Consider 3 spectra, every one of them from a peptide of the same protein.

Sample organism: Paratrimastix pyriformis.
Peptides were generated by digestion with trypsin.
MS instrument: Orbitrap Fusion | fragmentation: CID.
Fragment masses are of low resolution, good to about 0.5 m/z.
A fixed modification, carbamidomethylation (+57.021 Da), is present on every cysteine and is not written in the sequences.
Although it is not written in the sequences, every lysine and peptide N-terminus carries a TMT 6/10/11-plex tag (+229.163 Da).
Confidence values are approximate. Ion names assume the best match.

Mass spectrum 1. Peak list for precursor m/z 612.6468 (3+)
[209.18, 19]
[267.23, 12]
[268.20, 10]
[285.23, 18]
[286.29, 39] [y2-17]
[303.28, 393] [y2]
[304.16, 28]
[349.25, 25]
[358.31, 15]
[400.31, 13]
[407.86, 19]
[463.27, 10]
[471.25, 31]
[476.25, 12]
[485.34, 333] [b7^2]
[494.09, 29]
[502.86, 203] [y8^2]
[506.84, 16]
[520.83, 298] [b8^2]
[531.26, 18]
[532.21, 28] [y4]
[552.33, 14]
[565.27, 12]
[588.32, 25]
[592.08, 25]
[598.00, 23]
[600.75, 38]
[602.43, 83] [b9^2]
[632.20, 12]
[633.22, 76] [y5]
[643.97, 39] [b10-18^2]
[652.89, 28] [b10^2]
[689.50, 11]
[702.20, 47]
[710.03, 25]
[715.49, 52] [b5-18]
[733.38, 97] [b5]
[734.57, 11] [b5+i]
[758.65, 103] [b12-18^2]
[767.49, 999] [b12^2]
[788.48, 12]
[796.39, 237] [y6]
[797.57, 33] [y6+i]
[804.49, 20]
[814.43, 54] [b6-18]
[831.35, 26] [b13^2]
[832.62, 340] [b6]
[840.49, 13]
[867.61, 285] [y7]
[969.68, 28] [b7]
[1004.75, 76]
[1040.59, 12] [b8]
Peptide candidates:
  GLMTTVHAYTNDQR, 99%

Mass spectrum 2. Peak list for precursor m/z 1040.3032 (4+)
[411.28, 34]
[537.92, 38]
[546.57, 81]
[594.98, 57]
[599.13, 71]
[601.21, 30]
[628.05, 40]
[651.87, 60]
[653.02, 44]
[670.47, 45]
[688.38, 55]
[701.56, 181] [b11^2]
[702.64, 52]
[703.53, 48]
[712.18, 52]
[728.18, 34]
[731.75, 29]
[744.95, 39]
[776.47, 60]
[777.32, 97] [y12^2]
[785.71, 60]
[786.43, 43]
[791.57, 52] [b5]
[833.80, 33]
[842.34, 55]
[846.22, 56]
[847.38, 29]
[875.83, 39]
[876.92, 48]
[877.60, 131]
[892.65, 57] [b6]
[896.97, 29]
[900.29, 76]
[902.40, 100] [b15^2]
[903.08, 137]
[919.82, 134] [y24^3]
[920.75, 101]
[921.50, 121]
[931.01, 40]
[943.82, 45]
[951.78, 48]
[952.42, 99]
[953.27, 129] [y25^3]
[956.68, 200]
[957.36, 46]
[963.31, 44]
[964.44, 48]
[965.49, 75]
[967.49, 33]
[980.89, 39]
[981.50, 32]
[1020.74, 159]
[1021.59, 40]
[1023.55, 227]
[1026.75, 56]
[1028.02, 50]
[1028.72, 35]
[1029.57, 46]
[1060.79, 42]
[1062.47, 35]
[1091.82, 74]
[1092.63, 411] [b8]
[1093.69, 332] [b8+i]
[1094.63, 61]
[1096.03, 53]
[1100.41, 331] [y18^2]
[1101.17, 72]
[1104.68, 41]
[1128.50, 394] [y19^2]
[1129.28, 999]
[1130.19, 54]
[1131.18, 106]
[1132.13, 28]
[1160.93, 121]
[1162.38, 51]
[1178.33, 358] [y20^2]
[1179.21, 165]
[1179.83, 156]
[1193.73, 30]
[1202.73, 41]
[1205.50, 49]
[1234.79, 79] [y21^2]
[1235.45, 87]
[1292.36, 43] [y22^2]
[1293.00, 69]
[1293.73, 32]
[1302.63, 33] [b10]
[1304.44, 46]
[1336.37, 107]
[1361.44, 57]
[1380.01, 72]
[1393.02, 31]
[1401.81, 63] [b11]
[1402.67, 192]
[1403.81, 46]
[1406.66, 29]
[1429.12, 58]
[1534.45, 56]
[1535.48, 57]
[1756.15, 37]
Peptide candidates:
  GILDYTAEPIVSSDIVGCQASSIFDGLSTMVIGKR, 99%

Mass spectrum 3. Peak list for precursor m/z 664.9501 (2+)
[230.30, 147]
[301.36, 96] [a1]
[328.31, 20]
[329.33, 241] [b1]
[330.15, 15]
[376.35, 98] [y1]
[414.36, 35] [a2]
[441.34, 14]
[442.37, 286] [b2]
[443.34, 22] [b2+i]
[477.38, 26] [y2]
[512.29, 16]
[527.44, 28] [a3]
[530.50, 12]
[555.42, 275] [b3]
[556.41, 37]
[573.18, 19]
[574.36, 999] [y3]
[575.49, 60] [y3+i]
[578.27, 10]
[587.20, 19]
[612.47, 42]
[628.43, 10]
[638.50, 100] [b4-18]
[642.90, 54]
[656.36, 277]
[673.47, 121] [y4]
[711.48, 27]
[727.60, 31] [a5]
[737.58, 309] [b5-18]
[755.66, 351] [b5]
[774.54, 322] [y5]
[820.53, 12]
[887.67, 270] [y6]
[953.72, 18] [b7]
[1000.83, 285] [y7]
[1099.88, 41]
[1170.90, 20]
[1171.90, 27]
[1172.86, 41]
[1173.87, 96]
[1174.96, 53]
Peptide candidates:
  VIITVPTK, 99%

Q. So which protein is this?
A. Glyceraldehyde-3-phosphate dehydrogenase (GAPDH3, A0SNX1).

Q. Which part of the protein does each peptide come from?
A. VIITVPTK (132-139), GLMTTVHAYTNDQR (188-201), GILDYTAEPIVSSDIVGCQASSIFDGLSTMVIGKR (286-320).

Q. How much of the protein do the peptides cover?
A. A total of 57 of 351 residues (16%).